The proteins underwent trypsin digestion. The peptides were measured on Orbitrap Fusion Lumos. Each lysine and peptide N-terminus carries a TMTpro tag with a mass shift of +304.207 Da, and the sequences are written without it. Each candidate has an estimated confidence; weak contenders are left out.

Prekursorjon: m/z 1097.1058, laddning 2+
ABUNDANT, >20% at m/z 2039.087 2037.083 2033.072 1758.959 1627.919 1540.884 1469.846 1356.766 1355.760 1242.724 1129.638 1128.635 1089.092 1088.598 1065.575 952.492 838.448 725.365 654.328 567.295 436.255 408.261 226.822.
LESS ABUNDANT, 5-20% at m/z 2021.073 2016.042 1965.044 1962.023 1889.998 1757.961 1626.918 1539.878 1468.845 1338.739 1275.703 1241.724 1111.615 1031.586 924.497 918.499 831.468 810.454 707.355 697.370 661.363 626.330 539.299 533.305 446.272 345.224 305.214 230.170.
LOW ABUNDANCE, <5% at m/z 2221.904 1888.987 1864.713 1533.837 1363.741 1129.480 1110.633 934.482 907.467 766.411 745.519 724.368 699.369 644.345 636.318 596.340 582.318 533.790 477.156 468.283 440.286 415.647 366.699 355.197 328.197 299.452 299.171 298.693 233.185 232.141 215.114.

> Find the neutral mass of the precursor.
2192.197 Da, calculated as (m/z − 1.00728) × 2.

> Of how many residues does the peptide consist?
Number of residues: 18.

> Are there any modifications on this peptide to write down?
No, none.

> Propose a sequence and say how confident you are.
MMSALNLPLSGIQSTLGR (prob. 99%)

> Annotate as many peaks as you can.
232.141 (y2), 345.224 (y3), 446.272 (y4), 533.305 (y5), 661.363 (y6), 831.468 (y8), 918.499 (y9), 1031.586 (y10), 1128.635 (y11), 1241.724 (y12), 1355.760 (y13), 1468.845 (y14), 1539.878 (y15), 1626.918 (y16), 1757.961 (y17), 436.255 (b1), 567.295 (b2), 654.328 (b3), 725.365 (b4), 838.448 (b5), 952.492 (b6), 1065.575 (b7), 1275.703 (b9), 215.114 (y2-NH3), 328.197 (y3-NH3), 1110.633 (y11-H2O), 1111.615 (y11-NH3), 1338.739 (y13-NH3), 636.318 (b3-H2O), 707.355 (b4-H2O), 934.482 (b6-H2O), 408.261 (a1), 539.299 (a2), 626.330 (a3), 697.370 (a4), 810.454 (a5), 924.497 (a6), 1088.598 (precursor-NH3²⁺), 299.171 (int ALN), 355.197 (int PLSG), 468.283 (int PLSGI), 596.340 (int PLSGIQ), 305.214 (whole tag), 1089.092 (precursor-NH3²⁺ M+1), 1129.638 (y11 M+1), 1242.724 (y12 M+1), 1356.766 (y13 M+1), 1469.846 (y14 M+1)

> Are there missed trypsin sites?
The peptide contains none.

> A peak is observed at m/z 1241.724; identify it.
m/z 1241.724 is labelled y12, which refers to the last 12 residues (LPLSGIQSTLGR), charge 1+.